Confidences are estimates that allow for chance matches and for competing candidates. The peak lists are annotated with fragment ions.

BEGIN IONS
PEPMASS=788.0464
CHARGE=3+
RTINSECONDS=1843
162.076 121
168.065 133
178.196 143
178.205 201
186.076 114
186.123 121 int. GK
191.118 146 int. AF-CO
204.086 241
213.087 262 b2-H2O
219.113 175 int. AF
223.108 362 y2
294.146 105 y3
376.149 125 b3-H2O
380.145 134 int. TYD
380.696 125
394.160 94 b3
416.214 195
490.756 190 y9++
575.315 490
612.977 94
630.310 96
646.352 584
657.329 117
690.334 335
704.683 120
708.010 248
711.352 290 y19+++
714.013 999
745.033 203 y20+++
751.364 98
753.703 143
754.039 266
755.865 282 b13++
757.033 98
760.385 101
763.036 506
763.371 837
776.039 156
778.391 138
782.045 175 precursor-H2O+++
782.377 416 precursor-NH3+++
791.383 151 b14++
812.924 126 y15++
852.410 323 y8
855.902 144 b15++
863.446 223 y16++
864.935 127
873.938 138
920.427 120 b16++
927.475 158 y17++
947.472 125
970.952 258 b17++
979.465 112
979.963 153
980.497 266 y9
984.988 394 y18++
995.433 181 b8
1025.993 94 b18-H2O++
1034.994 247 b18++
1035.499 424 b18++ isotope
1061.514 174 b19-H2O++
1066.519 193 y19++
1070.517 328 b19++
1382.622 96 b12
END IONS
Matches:
1. (+42.01)-STYDQTKEMAGKKAEETKAFG: 0.99
Formula: C101H160N26O37S
Calculated mass: 2361.1158 Da
Error: +0.6 ppm
Matched intensity: 49%
Backbone bonds with an ion: 15 of 20
Protein: Uncharacterized protein (LOC112289949, A9SU24)
Protein positions: 2-22
Protein's organism: Physcomitrium patens

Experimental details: The sample comes from Physcomitrium patens. Endogenous peptide extraction as described previously; LC-MS/MS on a Q Exactive HF. Sample details: material: gametophore; extract: endogenous peptides. Note that the peptides were measured with no protease digestion. Fragmentation by HCD; spectra measured on Q Exactive HF.